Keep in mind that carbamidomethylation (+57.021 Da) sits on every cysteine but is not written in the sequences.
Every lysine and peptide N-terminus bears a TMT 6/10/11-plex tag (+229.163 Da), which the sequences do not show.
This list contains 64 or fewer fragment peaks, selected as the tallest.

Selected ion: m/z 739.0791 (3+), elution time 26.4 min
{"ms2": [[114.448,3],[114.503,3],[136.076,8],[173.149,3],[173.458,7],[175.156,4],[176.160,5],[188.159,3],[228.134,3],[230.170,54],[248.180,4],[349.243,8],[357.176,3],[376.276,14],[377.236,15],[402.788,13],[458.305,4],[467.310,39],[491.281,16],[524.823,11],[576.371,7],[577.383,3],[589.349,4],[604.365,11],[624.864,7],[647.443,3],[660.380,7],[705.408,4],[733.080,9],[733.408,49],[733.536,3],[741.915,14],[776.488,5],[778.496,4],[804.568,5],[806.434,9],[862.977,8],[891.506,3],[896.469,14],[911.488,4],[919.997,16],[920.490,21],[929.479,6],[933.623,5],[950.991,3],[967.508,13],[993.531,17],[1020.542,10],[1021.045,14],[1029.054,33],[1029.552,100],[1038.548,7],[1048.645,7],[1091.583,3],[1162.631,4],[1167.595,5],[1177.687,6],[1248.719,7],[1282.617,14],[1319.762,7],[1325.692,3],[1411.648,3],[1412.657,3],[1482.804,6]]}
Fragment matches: 230.170 [cleaved tag]; 733.408 [b_4]; 467.310 [y_4²⁺]; 920.490 [b_12²⁺]; 491.281 [b_2]; 919.997 [y_12²⁺]; 377.236 [b_1]; 896.469 [b_5]; 741.915 [y_9²⁺]; 376.276 [y_1]; 1282.617 [b_9]; 402.788 [y_3²⁺]; 967.508 [b_6]; 524.823 [y_5²⁺]; 604.365 [b_3]; 1020.542 [b_7-H2O]; 733.080 [precursor-H2O³⁺]; 806.434 [y_10²⁺]; 349.243 [a_1]; 136.076 [immonium Y]; 862.977 [y_11²⁺]; 1248.719 [y_7]; 576.371 [a_3]; 624.864 [y_7²⁺]; 1319.762 [y_8]; 1038.548 [b_7]; 660.380 [y_8²⁺]; 1048.645 [y_5]; 1177.687 [y_6]; 1482.804 [y_9]; 1167.595 [b_8]; 933.623 [y_4]; 804.568 [y_3]; 705.408 [a_4]; 458.305 [y_4-H2O²⁺]; 589.349 [y_6²⁺]; 1412.657 [b_10+i]; 733.536 [y_2]; 228.134 [NL internal]; 357.176 [NLE internal]; 1411.648 [b_10]
Top hit: FNLEYAAEDEAKK (confidence 99%)
Mods: only the fixed ones; Formula: C92[13C]12H162N19[15N]3O30; Theoretical neutral mass: 2214.2141 Da; Intensity explained: 67%; Bonds covered: 12 of 12; Neutral mass: 2214.215 Da; Stretches of unproven order: none

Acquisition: Sample species: Arabidopsis thaliana. Experimental condition: material: seedling. Protease used: trypsin. Precursors were fragmented using HCD; instrument: Q Exactive.